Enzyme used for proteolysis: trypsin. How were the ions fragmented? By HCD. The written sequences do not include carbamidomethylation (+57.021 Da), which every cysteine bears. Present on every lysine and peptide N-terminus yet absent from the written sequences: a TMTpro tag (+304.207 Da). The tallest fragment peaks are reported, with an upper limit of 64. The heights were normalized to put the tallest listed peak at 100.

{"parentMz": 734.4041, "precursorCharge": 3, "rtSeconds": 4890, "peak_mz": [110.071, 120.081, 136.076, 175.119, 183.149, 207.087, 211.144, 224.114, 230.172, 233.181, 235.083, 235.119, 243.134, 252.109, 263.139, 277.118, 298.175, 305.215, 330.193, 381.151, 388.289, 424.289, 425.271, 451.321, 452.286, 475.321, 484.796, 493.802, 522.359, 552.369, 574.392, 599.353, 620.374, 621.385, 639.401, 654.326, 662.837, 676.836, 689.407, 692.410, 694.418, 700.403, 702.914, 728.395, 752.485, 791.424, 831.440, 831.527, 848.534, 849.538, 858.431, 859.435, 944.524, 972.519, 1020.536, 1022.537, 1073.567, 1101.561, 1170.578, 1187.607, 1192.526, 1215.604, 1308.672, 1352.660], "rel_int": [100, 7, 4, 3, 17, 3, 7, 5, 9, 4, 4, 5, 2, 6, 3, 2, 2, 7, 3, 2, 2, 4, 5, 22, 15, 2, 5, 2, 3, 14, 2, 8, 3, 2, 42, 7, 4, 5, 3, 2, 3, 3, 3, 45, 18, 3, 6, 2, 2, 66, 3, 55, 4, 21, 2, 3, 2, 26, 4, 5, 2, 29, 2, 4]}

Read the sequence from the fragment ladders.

Precursor at m/z 734.4041 and 3+, hence neutral mass 2200.190 Da.

In the y series, reading runs from the C-terminus and begins at water plus a proton (19.018):
y1 451.321: +432.303 = K(+304.21)
y2 552.369: +101.048 = T
y3 639.401: +87.032 = S
y4 752.485: +113.084 = L/I
y5 849.538: +97.053 = P
Last y -> MH+ (whole peptide): 1351.66 = an unread stretch

Stepping through the b ions from the N-terminus, beginning from a proton (1.007):
b1 452.286: +451.279 = F with the terminal +304.21
b2 599.353: +147.067 = F
b3 728.395: +129.042 = E
b4 859.435: +131.040 = M
b5 972.519: +113.084 = L/I
b6 1101.561: +129.042 = E
b7 1215.604: +114.043 = N
b8 1352.660: +137.056 = H

FFEMIENHPLSTK matches; calculated mass 2200.185 Da. Telling L from I takes more than these masses.

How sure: 0.99
Ion assignments: 451.32 (y_1); 552.37 (y_2); 639.40 (y_3); 752.49 (y_4); 849.54 (y_5); 425.27 (y_5++); 493.80 (y_6++); 452.29 (b_1); 599.35 (b_2); 728.40 (b_3); 859.44 (b_4); 972.52 (b_5); 1101.56 (b_6); 1215.60 (b_7); 1352.66 (b_8); 676.84 (b_8++); 621.39 (y_3-H2O); 831.53 (y_5-H2O); 484.80 (y_6-H2O++); 424.29 (a_1); 700.40 (a_3); 831.44 (a_4); 944.52 (a_5); 1073.57 (a_6); 1187.61 (a_7); 183.15 (PL-CO internal); 211.14 (PL internal); 224.11 (NH-CO internal); 235.12 (HP internal); 243.13 (IE internal); 252.11 (NH internal); 277.12 (FE internal); 298.18 (PLS internal); 381.15 (ENH internal); 110.07 (imm(H)); 120.08 (imm(F)); 305.22 (intact tag)